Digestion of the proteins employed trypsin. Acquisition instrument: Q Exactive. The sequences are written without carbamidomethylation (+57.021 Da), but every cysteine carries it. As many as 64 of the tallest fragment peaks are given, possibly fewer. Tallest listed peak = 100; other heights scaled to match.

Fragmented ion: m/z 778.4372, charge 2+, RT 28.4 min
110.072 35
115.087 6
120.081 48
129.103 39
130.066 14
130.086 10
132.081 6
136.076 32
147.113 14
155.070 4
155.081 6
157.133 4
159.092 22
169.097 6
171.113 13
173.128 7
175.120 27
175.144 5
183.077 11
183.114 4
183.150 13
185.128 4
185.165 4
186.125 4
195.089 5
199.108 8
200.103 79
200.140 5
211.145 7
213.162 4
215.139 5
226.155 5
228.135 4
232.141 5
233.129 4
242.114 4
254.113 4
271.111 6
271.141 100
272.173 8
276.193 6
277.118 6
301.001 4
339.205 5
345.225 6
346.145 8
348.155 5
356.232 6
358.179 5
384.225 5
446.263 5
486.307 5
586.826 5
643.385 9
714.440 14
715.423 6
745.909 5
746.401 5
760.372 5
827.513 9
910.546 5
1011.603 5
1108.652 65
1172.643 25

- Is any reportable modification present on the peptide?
  Yes. Modification(s): oxidation on M7.

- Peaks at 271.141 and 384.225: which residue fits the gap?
  The peaks are 113.084 apart, matching leucine or isoleucine (L/I) with residue mass 113.084.

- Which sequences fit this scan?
  * AQALPTM[Oxidation]IAAQVIGR (99%)

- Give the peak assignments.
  [(175.120, "y1"), (232.141, "y2"), (345.225, "y3"), (643.385, "y6"), (827.513, "y8"), (1172.643, "y11"), (586.826, "y11²⁺"), (200.103, "b2"), (271.141, "b3"), (384.225, "b4"), (910.546, "y9-CH4SO"), (1011.603, "y10-CH4SO"), (1108.652, "y11-CH4SO"), (183.077, "b2-NH3"), (254.113, "b3-NH3"), (356.232, "a4"), (346.145, "internal PTM[Oxidation]")]

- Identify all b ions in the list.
  b2, b3 and b4.

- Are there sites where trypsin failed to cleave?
  None.

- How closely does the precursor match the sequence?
  Expected m/z 778.4349; deviation +3.0 ppm.